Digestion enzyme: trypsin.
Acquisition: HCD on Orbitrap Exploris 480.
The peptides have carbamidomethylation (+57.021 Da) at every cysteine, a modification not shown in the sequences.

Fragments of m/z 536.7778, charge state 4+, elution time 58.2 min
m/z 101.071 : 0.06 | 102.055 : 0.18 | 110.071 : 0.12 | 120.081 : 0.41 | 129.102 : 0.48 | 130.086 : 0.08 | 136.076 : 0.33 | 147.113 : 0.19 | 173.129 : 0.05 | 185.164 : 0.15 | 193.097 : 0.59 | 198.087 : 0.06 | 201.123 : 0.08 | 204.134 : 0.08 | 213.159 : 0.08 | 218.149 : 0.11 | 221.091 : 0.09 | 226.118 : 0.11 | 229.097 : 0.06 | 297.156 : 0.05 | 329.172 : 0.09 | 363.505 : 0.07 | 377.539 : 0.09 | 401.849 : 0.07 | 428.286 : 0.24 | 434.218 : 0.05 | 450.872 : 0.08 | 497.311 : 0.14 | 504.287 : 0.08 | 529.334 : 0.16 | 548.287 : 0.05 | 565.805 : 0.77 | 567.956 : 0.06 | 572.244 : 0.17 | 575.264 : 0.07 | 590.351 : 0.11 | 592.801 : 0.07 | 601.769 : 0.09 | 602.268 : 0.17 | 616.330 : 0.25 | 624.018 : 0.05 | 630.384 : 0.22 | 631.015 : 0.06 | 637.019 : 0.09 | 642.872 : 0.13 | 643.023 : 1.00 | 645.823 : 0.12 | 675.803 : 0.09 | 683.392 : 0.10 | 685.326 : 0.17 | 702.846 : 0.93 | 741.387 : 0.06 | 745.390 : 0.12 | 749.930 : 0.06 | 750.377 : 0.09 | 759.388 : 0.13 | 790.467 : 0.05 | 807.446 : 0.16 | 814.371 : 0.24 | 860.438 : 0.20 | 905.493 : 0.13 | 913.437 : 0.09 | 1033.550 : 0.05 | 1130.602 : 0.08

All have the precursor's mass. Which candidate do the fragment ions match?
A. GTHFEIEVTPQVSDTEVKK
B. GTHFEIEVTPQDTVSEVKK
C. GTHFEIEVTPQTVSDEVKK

The answer is B. Matched b and y ions stand at 11 for A, 13 for B and 11 for C.

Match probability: 0.99
Fragment matches:
565.805: y10++
129.102: y1-H2O
120.081: imm(F)
616.330: y11++
814.371: b7
147.113: y1
102.055: imm(E)
572.244: b5
685.326: b6
905.493: y8
110.071: imm(H)
590.351: y5
913.437: b8
377.539: y10+++
130.086: y1-NH3
1130.602: y10
101.071: imm(Q)
1033.550: y9
790.467: y7